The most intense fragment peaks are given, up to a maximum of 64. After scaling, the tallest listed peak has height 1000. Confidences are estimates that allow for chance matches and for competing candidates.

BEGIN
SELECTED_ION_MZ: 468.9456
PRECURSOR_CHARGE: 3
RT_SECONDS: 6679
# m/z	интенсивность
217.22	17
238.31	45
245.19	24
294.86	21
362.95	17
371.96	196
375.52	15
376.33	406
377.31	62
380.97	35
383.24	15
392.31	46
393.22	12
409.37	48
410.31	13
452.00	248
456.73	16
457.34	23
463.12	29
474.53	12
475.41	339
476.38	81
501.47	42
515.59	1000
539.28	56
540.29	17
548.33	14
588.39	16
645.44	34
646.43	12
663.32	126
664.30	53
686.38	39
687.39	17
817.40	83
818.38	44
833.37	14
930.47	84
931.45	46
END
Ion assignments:
376.33	y1
294.86	y3^2
817.40	b5
515.59	b7^2
686.38	y4-NH3
463.12	precursor-H2O^3
687.39	y4-NH3 13C
818.38	b5 13C
Likeliest peptide: (tmt)-M(ox)LVIDPDK(tmt)
Posterior probability: 60%
Other possibilities: something unlisted [40%]
Measured neutral mass: 1403.815 Da

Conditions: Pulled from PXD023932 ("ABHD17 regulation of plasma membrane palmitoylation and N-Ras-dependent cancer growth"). The sample analysed here came from Homo sapiens. Experimental condition: strain: OCI-AML3; material: cells. Cleavage enzyme: trypsin. The experiment used CID for fragmentation. Fragment masses are of low resolution, good to about 0.5 m/z.